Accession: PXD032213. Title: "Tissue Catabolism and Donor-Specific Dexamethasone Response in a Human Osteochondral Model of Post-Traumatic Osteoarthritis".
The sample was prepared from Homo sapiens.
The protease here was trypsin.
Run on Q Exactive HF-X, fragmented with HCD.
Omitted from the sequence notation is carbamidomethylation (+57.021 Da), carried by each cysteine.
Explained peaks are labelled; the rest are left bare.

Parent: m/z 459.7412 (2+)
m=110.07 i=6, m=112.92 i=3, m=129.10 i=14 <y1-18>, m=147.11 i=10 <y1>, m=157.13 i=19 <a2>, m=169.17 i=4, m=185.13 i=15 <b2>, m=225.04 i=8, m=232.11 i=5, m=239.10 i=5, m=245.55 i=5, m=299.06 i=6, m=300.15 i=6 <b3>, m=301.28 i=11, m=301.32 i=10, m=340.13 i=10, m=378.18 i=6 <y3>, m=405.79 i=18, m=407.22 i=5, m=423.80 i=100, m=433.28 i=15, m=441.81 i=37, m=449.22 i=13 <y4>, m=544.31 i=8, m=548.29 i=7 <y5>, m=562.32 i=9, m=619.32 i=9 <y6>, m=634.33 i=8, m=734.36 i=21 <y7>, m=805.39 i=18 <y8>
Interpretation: IADAVACAK (almost certain)
Modifications: only the fixed ones; Bond coverage: 7 of 8; From protein: Lysozyme C (LYZ, P61626); Location: 107-115; Organism: Homo sapiens; Observed mass: 917.468 Da; Specificity: one end was not made by the enzyme